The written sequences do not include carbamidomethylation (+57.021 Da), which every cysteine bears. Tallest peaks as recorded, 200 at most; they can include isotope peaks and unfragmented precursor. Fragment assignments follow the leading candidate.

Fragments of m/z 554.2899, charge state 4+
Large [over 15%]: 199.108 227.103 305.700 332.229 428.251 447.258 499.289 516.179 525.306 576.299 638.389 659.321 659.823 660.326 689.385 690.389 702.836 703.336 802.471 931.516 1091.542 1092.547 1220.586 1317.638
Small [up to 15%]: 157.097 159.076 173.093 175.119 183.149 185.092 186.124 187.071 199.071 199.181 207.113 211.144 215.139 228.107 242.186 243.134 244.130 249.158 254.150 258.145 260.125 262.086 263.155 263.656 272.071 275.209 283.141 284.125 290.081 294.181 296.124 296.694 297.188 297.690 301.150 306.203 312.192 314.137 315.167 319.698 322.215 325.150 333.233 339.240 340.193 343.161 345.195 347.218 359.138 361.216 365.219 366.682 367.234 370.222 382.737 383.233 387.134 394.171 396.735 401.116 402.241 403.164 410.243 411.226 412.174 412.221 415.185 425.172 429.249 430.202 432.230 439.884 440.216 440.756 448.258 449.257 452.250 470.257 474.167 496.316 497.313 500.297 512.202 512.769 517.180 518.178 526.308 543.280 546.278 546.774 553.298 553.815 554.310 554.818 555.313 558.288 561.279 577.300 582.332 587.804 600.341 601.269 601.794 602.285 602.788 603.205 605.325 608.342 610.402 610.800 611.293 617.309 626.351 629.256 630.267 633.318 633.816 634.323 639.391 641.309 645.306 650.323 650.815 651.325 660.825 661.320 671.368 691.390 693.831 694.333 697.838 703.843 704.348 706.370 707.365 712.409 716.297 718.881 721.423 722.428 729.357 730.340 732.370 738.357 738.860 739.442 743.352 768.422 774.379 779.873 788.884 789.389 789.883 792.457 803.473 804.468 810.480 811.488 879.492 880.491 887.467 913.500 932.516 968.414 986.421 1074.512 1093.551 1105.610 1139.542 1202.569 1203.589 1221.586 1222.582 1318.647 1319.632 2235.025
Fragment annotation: 275.209 y2, 332.229 y3, 447.258 y4, 576.299 y5, 689.385 y6, 345.195 y6^2, 802.471 y7, 931.516 y8, 1091.542 y9, 546.278 y9^2, 1220.586 y10, 610.800 y10^2, 1317.638 y11, 659.321 y11^2, 439.884 y11^3, 702.836 y12^2, 738.357 y13^2, 788.884 y14^2, 242.186 b2, 428.251 b4, 525.306 b5, 263.155 b5^2, 638.389 b6, 319.698 b6^2, 739.442 b7, 370.222 b7^2, 810.480 b8, 429.249 y4-H2O, 558.288 y5-H2O, 671.368 y6-H2O, 913.500 y8-H2O, 1074.512 y9-NH3, 1202.569 y10-H2O, 601.794 y10-H2O^2, 602.285 y10-NH3^2, 650.323 y11-H2O^2, 650.815 y11-NH3^2, 693.831 y12-H2O^2, 729.357 y13-H2O^2, 779.873 y14-H2O^2, 410.243 b4-H2O, 411.226 b4-NH3, 254.150 b5-H2O^2, 721.423 b7-H2O, 361.216 b7-H2O^2, 792.457 b8-H2O, 396.735 b8-H2O^2, 879.492 b9-H2O, 633.318 b12-H2O^2, 697.838 b13-H2O^2, 497.313 a5, 157.097 internal SP-CO, 159.076 internal AS, 173.093 internal TA, 183.149 internal PL-CO, 185.092 internal SP, 186.124 internal KG, 187.071 internal GE, 199.108 internal EP-CO, 211.144 internal PL, 215.139 internal LT, 227.103 internal EP, 243.134 internal EI, 260.125 internal TAS, 262.086 internal EC-CO, 272.071 internal EC-H2O, 284.125 internal GEP, 290.081 internal EC, 294.181 internal PLT-H2O, 296.124 internal SPE-H2O, 301.150 internal DGK, 312.192 internal PLT, 314.137 internal SPE, 315.167 internal KGE, 387.134 internal PEC, 403.164 internal CEI, 412.221 internal KGEP, 415.185 internal IEDG, 474.167 internal SPEC, 516.179 internal PECE, 228.107 internal EP+i, 263.656 b5^2+i, 333.233 y3+i, 440.216 y11^3+i, 448.258 y4+i, 517.180 internal PECE+i, 518.178 internal PECE+2i, 526.308 b5+i, 577.300 y5+i, 602.788 y10-NH3^2+i, 633.816 b12-H2O^2+i, 634.323 b12-H2O^2+2i, 639.391 b6+i, 659.823 y11^2+i, 660.326 y11^2+2i, 660.825 y11^2+3i, 690.389 y6+i, 691.390 y6+2i, 694.333 y12-H2O^2+i, 703.336 y12^2+i, 703.843 y12^2+2i, 704.348 y12^2+3i, 722.428 b7-H2O+i, 738.860 y13^2+i, 789.389 y14^2+i, 803.473 y7+i, 811.488 b8+i, 880.491 b9-H2O+i, 932.516 y8+i, 1092.547 y9+i, 1093.551 y9+2i, 1221.586 y10+i, 1222.582 y10+2i, 1318.647 y11+i
Suggested sequence: LKGEPLTASPECEIIEDGKK (confidence 99%)
Formula: C95H160N24O34S | Monoisotopic mass: 2213.1249 Da | Precursor error: +2.5 ppm | Bonds covered: 16 of 19 | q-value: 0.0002 | Neutral mass: 2213.130 Da | Residues whose order the peaks leave open: L1-K2, G3-E4

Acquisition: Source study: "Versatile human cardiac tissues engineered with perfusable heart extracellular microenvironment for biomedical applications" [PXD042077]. The sample was taken from Sus scrofa domesticus. Decellularized porcine heart extracellular matrix (HEM) hydrogel, used as a scaffold for engineered human cardiac tissues, was profiled by bottom-up proteomics. The design tests reproducibility across production batches from one donor (A#1–A#3) and across different donor hearts (A, B, C). Conditions of this sample: material: decellularized heart extracellular matrix hydrogel. Enzyme: trypsin. For these measurements the instrument was Q Exactive HF and fragmentation was done by HCD.